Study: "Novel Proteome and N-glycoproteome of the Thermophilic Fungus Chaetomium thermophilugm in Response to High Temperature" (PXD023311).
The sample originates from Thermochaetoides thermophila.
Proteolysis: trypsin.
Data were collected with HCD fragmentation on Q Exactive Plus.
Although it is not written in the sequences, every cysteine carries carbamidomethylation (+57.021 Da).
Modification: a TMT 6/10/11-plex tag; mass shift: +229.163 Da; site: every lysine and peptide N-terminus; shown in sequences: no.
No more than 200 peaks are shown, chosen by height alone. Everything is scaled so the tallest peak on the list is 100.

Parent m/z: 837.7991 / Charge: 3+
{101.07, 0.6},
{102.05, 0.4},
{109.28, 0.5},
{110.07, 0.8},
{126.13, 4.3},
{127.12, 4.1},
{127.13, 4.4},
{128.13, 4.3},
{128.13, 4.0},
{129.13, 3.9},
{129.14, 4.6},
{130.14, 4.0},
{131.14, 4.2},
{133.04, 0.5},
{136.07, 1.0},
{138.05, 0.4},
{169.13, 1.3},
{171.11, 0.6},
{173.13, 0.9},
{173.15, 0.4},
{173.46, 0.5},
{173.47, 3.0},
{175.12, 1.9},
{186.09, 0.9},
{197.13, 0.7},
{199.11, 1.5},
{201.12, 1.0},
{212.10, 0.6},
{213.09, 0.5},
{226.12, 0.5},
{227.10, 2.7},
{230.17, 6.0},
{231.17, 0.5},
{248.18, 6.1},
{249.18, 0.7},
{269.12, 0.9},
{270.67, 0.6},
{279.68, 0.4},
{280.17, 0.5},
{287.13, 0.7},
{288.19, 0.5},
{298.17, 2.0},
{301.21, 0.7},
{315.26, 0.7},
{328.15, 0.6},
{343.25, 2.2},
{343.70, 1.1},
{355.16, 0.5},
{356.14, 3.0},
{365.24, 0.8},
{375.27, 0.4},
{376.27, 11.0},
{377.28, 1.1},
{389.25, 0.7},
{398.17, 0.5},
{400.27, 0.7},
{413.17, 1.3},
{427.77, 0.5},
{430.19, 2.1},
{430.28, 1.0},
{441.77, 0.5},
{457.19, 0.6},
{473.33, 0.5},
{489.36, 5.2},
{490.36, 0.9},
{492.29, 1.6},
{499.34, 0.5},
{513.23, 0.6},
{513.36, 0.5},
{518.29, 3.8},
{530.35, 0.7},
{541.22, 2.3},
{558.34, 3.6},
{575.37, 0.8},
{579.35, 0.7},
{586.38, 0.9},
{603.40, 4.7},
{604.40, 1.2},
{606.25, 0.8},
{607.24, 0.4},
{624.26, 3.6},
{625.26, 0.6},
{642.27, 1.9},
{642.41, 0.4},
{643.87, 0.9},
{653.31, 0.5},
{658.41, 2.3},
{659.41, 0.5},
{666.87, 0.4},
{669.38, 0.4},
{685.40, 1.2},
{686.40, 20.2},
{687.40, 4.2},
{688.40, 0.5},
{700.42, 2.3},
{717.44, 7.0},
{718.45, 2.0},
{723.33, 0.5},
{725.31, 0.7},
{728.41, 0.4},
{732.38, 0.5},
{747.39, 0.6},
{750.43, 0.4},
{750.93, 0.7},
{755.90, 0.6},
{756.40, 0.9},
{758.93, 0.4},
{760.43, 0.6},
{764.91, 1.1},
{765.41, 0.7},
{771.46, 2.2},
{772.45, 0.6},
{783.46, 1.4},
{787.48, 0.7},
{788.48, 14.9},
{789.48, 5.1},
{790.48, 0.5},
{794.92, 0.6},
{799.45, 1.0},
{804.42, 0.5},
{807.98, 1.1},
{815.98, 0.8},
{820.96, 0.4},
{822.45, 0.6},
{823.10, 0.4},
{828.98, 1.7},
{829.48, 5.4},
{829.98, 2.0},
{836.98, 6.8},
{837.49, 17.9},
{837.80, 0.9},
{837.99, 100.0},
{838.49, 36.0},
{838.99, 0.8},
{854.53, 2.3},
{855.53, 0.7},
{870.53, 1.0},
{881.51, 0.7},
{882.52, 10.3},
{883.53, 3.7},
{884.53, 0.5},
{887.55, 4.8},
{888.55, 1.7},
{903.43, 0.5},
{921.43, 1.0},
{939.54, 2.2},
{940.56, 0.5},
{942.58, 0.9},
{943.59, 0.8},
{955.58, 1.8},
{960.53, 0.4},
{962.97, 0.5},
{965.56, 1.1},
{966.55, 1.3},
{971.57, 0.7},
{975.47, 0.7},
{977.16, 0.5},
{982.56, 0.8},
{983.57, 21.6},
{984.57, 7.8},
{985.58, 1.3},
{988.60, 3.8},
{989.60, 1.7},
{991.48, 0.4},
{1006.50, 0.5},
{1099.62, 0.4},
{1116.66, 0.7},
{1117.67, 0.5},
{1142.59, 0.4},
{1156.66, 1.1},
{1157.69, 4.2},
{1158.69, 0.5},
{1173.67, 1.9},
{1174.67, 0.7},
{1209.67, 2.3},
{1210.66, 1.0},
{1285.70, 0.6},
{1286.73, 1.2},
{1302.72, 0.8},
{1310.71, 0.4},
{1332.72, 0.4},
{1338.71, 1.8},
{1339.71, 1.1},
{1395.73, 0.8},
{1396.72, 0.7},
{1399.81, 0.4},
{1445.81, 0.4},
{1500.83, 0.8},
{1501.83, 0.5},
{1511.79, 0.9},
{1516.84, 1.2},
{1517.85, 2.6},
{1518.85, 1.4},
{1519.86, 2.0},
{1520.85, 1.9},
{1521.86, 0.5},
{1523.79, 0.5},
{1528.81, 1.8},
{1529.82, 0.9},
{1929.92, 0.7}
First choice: ISQQPVTPEQ[Deamidated]GQTVANNIK - 99%
Modifications: deamidation on Q10; Elemental formula: C103[13C]8H185N27[15N]2O36; Calculated mass: 2510.3746 Da; Intensity explained: 49%; Backbone bonds with an ion: 17 of 18; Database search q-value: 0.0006; Taxon: Chaetomium thermophilum; Neutral mass: 2510.375 Da; Stretches of unproven order: P8-E9
Peak assignments:
y1 +K	376.27
y2 +I	489.36
y3 +N	603.40
y4 +N	717.44
y5 +A	788.48
y6 +V	887.55
y7 +T	988.60
y8 +Q	1116.66
y9 +G	1173.67
y10 +Q[Deamidated]	1302.72
y12 +PE	1528.81
y12²⁺	764.91
b1 +I	343.25
b2 +S	430.28
b3 +Q	558.34
b4 +Q	686.40
b5 +P	783.46
b6 +V	882.52
b7 +T	983.57
b9 +PE	1209.67
b10 +Q[Deamidated]	1338.71
b11 +G	1395.73
b12 +Q	1523.79
y3-NH3	586.38
y4-NH3	700.42
y5-NH3	771.46
y6-NH3	870.53
y7-NH3	971.57
y9-NH3	1156.66
y10-NH3	1285.70
y12-NH3	1511.79
y12-H2O²⁺	755.90
y12-NH3²⁺	756.40
b4-NH3	669.38
b7-H2O	965.56
a1	315.26
a3	530.35
a4	658.41
a6	854.53
a7	955.58
a10	1310.71
parent³⁺	837.80
int. PV-CO	169.13
int. VA	171.11
int. VT-CO	173.13
int. GQ	186.09
int. PV	197.13
int. TP	199.11
int. VT	201.12
int. QP	226.12
int. PE	227.10
int. GQT-H2O	269.12
int. PVT-H2O	280.17
int. GQT	287.13
int. PVT	298.17
int. TPE	328.15
int. PEQ[Deamidated]	356.14
int. PEQ[Deamidated]G	413.17
int. TPEQ[Deamidated]	457.19
int. PEQ[Deamidated]GQ	541.22
int. PEQ[Deamidated]GQT	642.27
int. PVTPEQ[Deamidated]	653.31
imm Q	101.07
imm E	102.05
tag ion	230.17
reporter	126.13
reporter	127.12
reporter	127.13
reporter	128.13
reporter	128.13
reporter	129.13
reporter	129.14
reporter	130.14
reporter	131.14
tag ion+i	231.17
y1+i	377.28
y2+i	490.36
y3+i	604.40
a4+i	659.41
b4+i	687.40
b4+2i	688.40
y4+i	718.45
y5-NH3+i	772.45
y5+i	789.48
y5+2i	790.48
a6+i	855.53
b6+i	883.53
b6+2i	884.53
y6+i	888.55
b7+i	984.57
b7+2i	985.58
y7+i	989.60
y9+i	1174.67
b9+i	1210.66
b10+i	1339.71
b11+i	1396.72
y12+i	1529.82